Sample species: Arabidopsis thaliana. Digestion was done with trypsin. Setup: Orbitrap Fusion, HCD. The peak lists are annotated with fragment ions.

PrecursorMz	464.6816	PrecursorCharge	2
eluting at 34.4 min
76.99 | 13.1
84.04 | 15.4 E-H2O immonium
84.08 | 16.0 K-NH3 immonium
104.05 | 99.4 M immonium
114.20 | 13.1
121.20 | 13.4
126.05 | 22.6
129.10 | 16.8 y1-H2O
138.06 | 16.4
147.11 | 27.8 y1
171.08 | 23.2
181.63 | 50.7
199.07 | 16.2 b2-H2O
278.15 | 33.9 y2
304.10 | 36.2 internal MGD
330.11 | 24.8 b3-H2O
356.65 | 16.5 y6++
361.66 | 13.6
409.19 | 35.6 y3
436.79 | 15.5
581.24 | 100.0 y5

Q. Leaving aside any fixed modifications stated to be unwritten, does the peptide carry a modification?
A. None.

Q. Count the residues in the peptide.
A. A total of 8 residues.

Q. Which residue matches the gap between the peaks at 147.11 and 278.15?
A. The residue matching the gap of 131.04 is methionine (M), residue mass 131.04.

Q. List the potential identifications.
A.
#1 ESMGDMMK, probability 99%

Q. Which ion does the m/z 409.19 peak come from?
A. Ion: y3. m/z: 409.19. Corresponds to the last 3 residues (MMK), charge 1+.